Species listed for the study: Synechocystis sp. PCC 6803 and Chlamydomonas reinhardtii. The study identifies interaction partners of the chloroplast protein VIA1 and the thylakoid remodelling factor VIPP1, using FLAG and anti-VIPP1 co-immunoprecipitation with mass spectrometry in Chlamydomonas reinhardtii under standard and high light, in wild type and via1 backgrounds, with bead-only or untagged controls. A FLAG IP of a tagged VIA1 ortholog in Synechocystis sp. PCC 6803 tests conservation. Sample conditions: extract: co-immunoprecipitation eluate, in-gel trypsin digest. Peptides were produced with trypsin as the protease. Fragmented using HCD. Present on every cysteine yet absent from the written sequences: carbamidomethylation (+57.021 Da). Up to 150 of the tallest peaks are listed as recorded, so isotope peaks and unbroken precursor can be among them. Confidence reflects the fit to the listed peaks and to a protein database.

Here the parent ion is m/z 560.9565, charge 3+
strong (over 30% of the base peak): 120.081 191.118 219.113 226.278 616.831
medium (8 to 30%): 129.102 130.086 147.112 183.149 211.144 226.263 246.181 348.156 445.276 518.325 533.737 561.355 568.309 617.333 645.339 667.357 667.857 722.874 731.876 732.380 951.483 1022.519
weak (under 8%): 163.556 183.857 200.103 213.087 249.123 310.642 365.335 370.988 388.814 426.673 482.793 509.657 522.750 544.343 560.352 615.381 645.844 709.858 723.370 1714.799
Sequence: AFETPLAEANAVAQVK and a sodium ion in place of a proton (+21.982 Da), position not fixed by the fragments
Confidence: 90%
Close rivals: none close
Source protein: 60S ribosomal protein L13 (CHLRE_14g630100v5, A8IUV7) | Location: 135-150 | Protein's organism: Chlamydomonas reinhardtii | Observed mass: 1679.848 Da
Fragment ions:
ion	m/z
y1	147.112
y2	246.181
y4	445.276
y5	544.343
y6	615.381
y9	951.483
y10	1022.519
y11++	568.309
y12++	616.831
y13++	667.357
y14++	731.876
b2	219.113
b3	348.156
y1-H2O	129.102
y1-NH3	130.086
y14-H2O++	722.874
a2	191.118
int. PL-CO	183.149
int. AQ	200.103
int. PL	211.144
imm(F)	120.081
y12++ M+1	617.333
y13++ M+1	667.857
y14-H2O++ M+1	723.370
y14++ M+1	732.380